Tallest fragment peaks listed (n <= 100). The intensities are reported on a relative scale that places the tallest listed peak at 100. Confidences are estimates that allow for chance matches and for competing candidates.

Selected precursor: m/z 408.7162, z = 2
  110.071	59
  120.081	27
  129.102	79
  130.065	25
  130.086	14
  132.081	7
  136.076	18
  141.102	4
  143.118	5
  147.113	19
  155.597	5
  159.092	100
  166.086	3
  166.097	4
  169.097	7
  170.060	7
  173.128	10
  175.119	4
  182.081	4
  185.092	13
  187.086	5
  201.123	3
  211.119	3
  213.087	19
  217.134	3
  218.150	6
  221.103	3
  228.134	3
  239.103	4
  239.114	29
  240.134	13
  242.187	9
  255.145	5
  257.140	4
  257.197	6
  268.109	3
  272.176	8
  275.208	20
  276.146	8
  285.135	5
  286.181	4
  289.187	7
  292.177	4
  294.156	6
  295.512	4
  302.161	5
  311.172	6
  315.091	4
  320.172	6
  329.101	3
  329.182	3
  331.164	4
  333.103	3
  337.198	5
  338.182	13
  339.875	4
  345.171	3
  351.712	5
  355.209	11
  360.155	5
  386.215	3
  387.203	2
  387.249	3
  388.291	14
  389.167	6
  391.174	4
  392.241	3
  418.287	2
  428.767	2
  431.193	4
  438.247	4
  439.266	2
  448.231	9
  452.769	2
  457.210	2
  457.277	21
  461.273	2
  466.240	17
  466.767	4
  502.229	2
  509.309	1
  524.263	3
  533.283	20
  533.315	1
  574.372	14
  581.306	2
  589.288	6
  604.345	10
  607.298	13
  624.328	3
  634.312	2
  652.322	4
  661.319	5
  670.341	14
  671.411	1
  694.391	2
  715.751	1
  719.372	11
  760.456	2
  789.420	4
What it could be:
1) PDFPAAAK | 99%
Formula: C38H57N9O11
Calculated monoisotopic mass: 815.4178 Da
Precursor error: +0.1 ppm
Share of listed intensity explained: 26%
Cleavages seen: 7 of 7
Protein: Protein NLRC5 (NLRC5, Q86WI3)
Species: Homo sapiens
Measured neutral mass: 815.418 Da
Fragment ions: y1 (147.113) | y2 (218.150) | y3 (289.187) | y5 (457.277) | y6 (604.345) | y7 (719.372) | b2 (213.087) | b3 (360.155) | b4 (457.210) | y1-H2O (129.102) | y1-NH3 (130.086) | y2-NH3 (201.123) | a2 (185.092) | F immonium (120.081)

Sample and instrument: Derived from Homo sapiens. Conditions of this sample: material: lung tumor tissue; clinical group: non-small cell lung carcinoma; extract: MHC class I immunoprecipitation (W6/32), eluted peptides. The samples were not digested with a protease. The mass spectrometer was orbitrap.